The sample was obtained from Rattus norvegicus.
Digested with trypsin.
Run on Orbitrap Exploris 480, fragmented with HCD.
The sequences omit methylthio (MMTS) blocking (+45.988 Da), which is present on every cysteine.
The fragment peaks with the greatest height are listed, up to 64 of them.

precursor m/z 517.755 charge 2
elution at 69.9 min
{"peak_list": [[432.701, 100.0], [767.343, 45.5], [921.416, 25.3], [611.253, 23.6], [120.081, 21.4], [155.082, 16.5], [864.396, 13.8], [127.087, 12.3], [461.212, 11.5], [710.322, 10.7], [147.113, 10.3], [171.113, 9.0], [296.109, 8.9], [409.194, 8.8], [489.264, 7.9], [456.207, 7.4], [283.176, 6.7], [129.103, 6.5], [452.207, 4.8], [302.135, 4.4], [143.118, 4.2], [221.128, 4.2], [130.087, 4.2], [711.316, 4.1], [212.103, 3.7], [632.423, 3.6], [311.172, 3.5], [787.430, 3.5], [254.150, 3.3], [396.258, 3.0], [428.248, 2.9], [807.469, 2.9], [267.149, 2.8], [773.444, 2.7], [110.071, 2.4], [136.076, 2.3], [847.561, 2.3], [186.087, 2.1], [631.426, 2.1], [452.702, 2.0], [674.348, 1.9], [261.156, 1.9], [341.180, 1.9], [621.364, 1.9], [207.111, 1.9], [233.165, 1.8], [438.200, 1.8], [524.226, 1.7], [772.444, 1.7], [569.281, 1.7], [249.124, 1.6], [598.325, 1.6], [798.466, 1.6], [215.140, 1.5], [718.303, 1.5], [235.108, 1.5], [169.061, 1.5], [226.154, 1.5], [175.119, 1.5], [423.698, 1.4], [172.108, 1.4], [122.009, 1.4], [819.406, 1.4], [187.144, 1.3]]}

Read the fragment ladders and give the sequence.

Charge 2+ and m/z 517.755 put the neutral mass of the precursor at 1033.495 Da.

y fragments, read from the C-terminus, starting with one water and one proton (19.018):
y1 147.113: +128.095 = K
y2 296.109: +148.996 = C(+45.99)
y3 409.194: +113.085 = L/I
y4 524.226: +115.032 = D
y5 611.253: +87.027 = S
y6 710.322: +99.069 = V
y7 767.343: +57.021 = G
y8 864.396: +97.053 = P
y9 921.416: +57.020 = G
The last y ion falls 113.09 short of MH+, which corresponds to L/I

Sequence matched: LGPGVSDICK (theoretical mass 1033.494 Da). Caveat: nothing in these steps tells L from I.

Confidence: firm
Explained peaks:
- internal GP-CO, 127.087
- y1-H2O, 129.103
- y1-NH3, 130.087
- a2, 143.118
- y1, 147.113
- internal GP, 155.082
- b2, 171.113
- internal GPG, 212.103
- internal PGV, 254.150
- y2, 296.109
- internal VSD, 302.135
- internal GPGV, 311.172
- internal PGVS, 341.180
- y3, 409.194
- y8-H2O++, 423.698
- y8++, 432.701
- y9-H2O++, 452.207
- y9-NH3++, 452.702
- internal PGVSD, 456.207
- y9++, 461.212
- y4, 524.226
- y5, 611.253
- y6, 710.322
- y7, 767.343
- y8, 864.396
- y9, 921.416